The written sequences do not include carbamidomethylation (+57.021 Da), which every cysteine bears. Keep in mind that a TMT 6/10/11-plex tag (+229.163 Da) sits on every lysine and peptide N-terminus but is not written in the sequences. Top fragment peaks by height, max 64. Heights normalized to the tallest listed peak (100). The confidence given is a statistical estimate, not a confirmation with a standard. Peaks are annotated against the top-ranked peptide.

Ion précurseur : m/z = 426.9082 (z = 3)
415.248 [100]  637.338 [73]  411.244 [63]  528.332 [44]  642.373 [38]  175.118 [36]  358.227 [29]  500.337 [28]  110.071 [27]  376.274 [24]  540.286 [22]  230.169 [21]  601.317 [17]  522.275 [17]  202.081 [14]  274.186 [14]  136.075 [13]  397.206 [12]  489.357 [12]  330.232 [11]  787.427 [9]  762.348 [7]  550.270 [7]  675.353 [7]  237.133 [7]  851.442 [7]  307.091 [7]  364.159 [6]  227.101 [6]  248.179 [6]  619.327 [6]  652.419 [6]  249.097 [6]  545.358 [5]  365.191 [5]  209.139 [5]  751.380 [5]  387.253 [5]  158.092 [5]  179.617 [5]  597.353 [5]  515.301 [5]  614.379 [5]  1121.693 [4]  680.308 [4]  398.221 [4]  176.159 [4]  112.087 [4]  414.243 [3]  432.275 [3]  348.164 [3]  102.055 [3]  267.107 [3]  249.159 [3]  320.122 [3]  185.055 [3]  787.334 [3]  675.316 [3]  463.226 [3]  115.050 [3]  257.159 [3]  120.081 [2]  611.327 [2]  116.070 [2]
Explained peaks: 175.12 (y1 +R), 274.19 (y2 +V), 411.24 (y3 +H), 540.29 (y4 +E), 637.34 (y5 +P), 751.38 (y6 +N), 358.23 (b1 +Q), 415.25 (b2 +G), 528.33 (b3 +L), 642.37 (b4 +N), 158.09 (y1-NH3), 257.16 (y2-NH3), 522.28 (y4-H2O), 619.33 (y5-H2O), 398.22 (b2-NH3), 851.44 (b6-NH3), 330.23 (a1), 387.25 (a2), 500.34 (a3), 614.38 (a4), 209.14 (internal HV-CO), 227.10 (internal PE), 237.13 (internal HV), 249.10 (internal EH-H2O), 267.11 (internal EH), 364.16 (internal PEH), 463.23 (internal PEHV), 102.06 (immonium E), 110.07 (immonium H), 112.09 (immonium R-NH3), 230.17 (whole tag)
Possible identities:
* QGLNPEHVR (confidence 99%)
Intensity explained: 74% | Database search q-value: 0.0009 | Protein: Proteasome-associated protein ECM29 homolog (NEMVEDRAFT_v1g100515, A7S164) | Position in protein: 292-300

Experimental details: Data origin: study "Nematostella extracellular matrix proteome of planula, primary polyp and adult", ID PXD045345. Sample organism: Nematostella vectensis. Sample details: material: decellularized mesoglea (extracellular matrix). The peptides result from digestion with trypsin. The instrument in this experiment was Q Exactive.